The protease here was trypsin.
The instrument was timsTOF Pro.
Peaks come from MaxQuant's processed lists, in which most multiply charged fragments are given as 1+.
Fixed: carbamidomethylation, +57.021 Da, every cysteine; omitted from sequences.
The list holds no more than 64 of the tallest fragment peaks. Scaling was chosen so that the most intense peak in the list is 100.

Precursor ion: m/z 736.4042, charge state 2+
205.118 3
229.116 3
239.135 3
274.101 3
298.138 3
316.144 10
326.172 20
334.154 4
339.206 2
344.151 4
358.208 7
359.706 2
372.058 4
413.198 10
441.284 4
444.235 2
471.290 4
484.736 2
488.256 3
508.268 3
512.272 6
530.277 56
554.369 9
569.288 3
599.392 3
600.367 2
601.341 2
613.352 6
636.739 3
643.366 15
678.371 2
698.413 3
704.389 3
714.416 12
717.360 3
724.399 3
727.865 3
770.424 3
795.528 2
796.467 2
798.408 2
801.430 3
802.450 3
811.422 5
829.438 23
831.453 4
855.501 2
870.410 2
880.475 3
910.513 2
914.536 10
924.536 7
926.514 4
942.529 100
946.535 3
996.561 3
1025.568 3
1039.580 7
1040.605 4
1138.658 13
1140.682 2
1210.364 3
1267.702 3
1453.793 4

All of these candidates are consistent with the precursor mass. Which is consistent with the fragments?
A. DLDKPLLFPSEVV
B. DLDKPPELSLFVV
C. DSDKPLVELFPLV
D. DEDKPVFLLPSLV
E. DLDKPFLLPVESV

E fits best. Tally of matched b and y ions: 6 for A, 3 for B, 0 for C, 0 for D and 12 for E.

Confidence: confident
Identified fragments:
942.529 → b8
530.277 → y5
829.438 → b7
326.172 → internal PVE
643.366 → y6
1138.658 → b10
914.536 → a8
316.144 → a3
924.536 → b8-H2O
1039.580 → b9
512.272 → y5-H2O
613.352 → y11-H2O++
811.422 → b7-H2O
334.154 → y3
344.151 → b3
1267.702 → b11
569.288 → b5
205.118 → y2
229.116 → b2